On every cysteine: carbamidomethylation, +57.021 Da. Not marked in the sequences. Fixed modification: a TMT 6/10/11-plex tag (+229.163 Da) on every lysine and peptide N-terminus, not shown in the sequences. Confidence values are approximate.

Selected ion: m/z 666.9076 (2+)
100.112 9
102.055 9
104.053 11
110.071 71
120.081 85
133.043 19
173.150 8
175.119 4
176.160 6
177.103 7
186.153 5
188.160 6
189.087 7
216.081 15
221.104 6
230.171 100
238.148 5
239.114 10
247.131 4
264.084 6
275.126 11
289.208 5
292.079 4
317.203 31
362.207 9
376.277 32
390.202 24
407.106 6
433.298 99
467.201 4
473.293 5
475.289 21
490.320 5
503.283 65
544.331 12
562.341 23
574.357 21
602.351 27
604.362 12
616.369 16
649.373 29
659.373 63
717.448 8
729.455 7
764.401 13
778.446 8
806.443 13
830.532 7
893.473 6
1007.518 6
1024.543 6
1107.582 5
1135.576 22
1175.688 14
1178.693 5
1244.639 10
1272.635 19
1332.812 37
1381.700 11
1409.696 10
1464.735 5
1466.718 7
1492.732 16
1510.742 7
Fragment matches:
y1 +K 376.277
y2 +N 490.320
y3 +N 604.362
y4 +I 717.448
y5 +I 830.532
b1 +C 390.202
b2 +I 503.283
b3 +I 616.369
b4 +I 729.455
y2-NH3 473.293
a1 362.207
a2 475.289
precursor 1332.812
imm. C(cam) 133.043
cleaved tag 230.171
Suggested sequence: CIIINNK (confidence 99%)
Modifications: only the fixed ones | Calculated mass: 1331.8001 Da | Precursor neutral mass: 1331.801 Da

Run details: Biological source: Homo sapiens. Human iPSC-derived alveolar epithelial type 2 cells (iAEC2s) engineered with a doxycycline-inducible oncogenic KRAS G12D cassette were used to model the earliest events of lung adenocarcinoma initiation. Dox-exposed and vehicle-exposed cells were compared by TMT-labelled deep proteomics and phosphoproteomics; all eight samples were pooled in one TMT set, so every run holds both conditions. Recorded for this sample: strain: iPSC line with NKX2-1 GFP and SFTPC tdTomato reporters; material: iPSC-derived alveolar epithelial type 2 cells; genotype: doxycycline-inducible KRAS G12D in AAVS1; extract: whole proteome; tmt mix: doxycycline vs vehicle. Peptides were produced with trypsin as the protease. The instrument was Q Exactive HF-X. Fragment peaks have been charge-reduced to 1+ wherever their charge could be determined.